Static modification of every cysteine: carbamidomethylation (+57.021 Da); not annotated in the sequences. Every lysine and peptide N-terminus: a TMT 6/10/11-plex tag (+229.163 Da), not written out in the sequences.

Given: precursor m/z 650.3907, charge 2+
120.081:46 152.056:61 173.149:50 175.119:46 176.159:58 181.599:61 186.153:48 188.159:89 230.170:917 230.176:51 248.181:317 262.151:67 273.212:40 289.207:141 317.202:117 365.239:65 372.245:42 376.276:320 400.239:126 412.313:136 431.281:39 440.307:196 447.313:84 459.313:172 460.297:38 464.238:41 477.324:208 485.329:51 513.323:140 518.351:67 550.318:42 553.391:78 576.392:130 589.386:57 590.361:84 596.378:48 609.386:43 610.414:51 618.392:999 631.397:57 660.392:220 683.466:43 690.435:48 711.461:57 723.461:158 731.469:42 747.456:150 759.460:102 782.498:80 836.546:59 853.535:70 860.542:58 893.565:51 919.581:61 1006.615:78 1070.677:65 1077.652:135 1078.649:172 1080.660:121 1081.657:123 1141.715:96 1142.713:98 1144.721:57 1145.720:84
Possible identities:
- SM[+15.9949]IFVTK (confident, 99%)
Elemental formula: C54[13C]8H104N10[15N]2O15S | Precursor mass error: -0.4 ppm | Backbone bonds with an ion: 6 of 6 | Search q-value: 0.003 | Protein: Cytidine and dCMP deaminase domain-containing protein 1 (Cdadc1, A0ABK0LUG3) | Location: 418-424 | Observed mass: 1298.767 Da
Ions assigned: imm(F) 120.081; whole tag 230.170; a1 289.207; b1 317.202; y1 376.276; b2-CH4SO 400.239; y2-H2O 459.313; y2-NH3 460.297; b2 464.238; y2 477.324; b3-CH4SO 513.323; y3 576.392; prec-CH4SO^2 618.392; b4-CH4SO 660.392; y4 723.461; b5-CH4SO 759.460; y5 836.546; y6-CH4SO 919.581

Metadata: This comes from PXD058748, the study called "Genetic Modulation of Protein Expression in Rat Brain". The sample under study is from Rattus norvegicus. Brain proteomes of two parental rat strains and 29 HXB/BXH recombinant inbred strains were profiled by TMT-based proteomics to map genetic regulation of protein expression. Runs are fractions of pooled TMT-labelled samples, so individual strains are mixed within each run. Whole brain lysed in urea, Lys-C and trypsin digestion, 11-plex or 16-plex TMT labelling, offline basic reversed-phase fractionation, acidic LC-MS/MS on Orbitrap Fusion. Experimental condition: material: whole brain. The proteins underwent trypsin digestion. Instrument: Orbitrap Fusion; fragmentation: HCD.